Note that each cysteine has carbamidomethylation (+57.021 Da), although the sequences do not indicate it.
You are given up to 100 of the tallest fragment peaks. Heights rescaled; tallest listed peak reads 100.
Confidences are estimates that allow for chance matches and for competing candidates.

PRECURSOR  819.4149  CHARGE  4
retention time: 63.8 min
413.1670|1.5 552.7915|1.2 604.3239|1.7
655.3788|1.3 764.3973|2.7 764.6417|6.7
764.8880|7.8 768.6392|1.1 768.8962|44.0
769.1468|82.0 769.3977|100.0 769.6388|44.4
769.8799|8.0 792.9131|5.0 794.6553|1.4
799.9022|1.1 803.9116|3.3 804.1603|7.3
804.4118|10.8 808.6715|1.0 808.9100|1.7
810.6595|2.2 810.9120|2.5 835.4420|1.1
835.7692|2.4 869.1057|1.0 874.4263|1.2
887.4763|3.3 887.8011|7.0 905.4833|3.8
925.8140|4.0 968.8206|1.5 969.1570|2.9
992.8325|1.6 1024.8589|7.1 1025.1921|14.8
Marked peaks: {"655.3788": "y7", "552.7915": "y11²⁺", "792.9131": "y16²⁺", "905.4833": "y18²⁺ +PK", "835.4420": "y25³⁺", "887.4763": "y27³⁺ +GV", "925.8140": "y28³⁺ +N(+0.98)", "968.8206": "y29³⁺ +E", "1024.8589": "y31³⁺ +PA", "768.8962": "y31⁴⁺", "769.1468": "y31⁴⁺ 13C", "769.3977": "y31⁴⁺ 13C2", "835.7692": "y25³⁺ 13C", "969.1570": "y29³⁺ 13C", "1025.1921": "y31³⁺ 13C"}
Possible peptides:
- TTPAEN(+0.98)GVNHTASLAPKPPSQAPHSQPAPGSVK (confidence 45%)
- TTPAENGVN(+0.98)HTASLAPKPPSQAPHSQPAPGSVK (confidence 10%)
These differ only in where the modification sits.

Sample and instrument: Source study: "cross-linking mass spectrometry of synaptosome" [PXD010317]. Sample from Mus musculus. Sample conditions: run type: fraction series; strain: C57BL/6; material: hippocampus; extract: synaptosome fraction; treatment: DSSO cross-linking; fraction: SCX fraction 19. Digestion: trypsin. Mass spectrometer: LTQ Orbitrap Elite. Fragmentation method: CID.